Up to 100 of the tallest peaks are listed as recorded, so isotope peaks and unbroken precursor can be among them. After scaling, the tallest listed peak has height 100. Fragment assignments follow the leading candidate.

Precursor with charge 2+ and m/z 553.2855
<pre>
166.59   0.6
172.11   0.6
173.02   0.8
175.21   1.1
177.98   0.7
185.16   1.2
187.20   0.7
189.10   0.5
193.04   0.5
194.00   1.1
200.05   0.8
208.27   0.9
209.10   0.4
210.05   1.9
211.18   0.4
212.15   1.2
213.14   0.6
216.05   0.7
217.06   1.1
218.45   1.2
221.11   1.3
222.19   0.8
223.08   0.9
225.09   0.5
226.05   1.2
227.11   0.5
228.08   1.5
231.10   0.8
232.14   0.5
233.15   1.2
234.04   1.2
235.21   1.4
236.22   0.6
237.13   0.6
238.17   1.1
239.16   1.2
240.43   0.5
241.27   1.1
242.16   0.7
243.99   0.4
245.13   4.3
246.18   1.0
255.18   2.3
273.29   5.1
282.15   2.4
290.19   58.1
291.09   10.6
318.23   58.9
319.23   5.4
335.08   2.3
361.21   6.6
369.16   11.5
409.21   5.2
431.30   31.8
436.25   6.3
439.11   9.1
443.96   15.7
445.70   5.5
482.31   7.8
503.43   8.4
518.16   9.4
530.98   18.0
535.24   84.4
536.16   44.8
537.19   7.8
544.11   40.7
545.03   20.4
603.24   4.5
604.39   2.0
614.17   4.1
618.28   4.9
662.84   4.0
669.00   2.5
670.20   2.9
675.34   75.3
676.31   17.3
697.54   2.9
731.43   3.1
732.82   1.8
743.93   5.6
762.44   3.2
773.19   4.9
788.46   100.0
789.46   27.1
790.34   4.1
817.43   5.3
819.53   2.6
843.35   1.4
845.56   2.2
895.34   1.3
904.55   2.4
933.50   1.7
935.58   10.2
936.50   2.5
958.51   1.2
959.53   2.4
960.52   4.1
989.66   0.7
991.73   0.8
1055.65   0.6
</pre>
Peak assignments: 290.19 = a2 | 318.23 = b2 | 431.30 = b3 | 503.43 = y4 | 544.11 = parent-H2O²⁺ | 603.24 = b5 | 604.39 = b5 iso1 | 618.28 = y5 | 675.34 = y6 | 676.31 = y6 iso1 | 731.43 = b6 | 788.46 = y7 | 789.46 = y7 iso1 | 817.43 = a7 | 845.56 = b7 | 935.58 = y8 | 936.50 = y8 iso1 | 959.53 = b8
Likeliest peptide: [Carbamidomethyl]-LFIGDQNNK (prob. 0.85) or something else (prob. 0.15)
Modifications: carbamidomethylation on the N-terminus; Elemental formula: C48H76N14O16; Theoretical neutral mass: 1104.5564 Da; Share of listed intensity explained: 55%; Bonds covered: 8 of 8; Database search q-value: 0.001

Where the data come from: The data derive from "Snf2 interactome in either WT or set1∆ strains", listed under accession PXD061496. The sample material stems from Saccharomyces cerevisiae. enzyme=trypsin. Spectra were acquired on Orbitrap Fusion. Low-resolution MS/MS; allow 0.5 m/z on fragment masses.